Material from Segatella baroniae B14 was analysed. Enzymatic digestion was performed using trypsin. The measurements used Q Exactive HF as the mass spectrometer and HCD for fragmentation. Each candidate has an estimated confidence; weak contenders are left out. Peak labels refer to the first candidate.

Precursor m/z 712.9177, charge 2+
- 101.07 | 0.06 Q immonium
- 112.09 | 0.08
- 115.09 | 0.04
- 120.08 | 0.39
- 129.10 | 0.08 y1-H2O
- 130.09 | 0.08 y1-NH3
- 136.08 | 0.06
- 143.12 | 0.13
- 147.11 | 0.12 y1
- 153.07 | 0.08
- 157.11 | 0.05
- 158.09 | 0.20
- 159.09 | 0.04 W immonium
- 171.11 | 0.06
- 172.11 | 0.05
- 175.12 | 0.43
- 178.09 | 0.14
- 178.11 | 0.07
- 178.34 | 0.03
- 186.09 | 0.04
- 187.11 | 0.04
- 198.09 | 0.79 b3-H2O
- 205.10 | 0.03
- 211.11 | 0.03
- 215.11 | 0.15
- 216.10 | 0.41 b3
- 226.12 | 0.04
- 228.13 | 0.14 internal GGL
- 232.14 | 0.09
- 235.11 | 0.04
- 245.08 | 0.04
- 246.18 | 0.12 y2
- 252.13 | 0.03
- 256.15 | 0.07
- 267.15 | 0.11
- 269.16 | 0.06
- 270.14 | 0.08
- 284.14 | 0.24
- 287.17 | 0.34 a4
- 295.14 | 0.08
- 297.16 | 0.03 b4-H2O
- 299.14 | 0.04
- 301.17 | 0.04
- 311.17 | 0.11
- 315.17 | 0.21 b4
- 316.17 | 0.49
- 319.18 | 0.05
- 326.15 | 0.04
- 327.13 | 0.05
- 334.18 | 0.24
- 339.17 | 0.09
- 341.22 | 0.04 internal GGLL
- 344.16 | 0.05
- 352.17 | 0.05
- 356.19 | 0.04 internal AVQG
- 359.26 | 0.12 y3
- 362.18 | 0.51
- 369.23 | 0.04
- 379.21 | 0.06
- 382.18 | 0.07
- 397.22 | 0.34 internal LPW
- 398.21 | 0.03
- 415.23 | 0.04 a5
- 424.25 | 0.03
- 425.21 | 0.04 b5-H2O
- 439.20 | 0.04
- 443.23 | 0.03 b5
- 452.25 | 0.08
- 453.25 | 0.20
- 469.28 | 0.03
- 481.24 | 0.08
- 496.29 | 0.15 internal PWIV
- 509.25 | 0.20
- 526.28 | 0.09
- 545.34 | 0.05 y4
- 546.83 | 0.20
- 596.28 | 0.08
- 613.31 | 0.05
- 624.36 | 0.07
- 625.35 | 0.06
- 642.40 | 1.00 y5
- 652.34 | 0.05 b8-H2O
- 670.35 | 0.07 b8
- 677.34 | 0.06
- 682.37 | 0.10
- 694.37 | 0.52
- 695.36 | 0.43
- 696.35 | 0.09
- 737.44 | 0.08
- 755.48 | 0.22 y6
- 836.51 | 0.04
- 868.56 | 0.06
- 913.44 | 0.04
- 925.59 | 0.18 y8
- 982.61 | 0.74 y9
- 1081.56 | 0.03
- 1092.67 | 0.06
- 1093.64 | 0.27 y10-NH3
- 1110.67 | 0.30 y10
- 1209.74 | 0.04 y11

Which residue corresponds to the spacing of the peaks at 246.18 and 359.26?
Between the peaks lies a gap of 113.08, matching leucine or isoleucine (L/I), for which the residue mass is 113.08.

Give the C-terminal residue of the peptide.
Lysine, K.

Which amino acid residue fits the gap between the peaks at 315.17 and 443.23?
A gap of 128.06 fits glutamine (Q), residue mass 128.06.

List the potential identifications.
{"GSAVQGGLLPWIVK": "99%"}

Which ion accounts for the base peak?
The ion at m/z 642.40 is y5, corresponding to the last 5 residues (PWIVK), charge 1+.

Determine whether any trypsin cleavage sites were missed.
Missed cleavages: none.

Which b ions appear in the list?
b3, b4, b5 and b8.

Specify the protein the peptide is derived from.
Ppic-type ppiase domain protein (PBR_2816, D8DZV5), residues 178 to 191.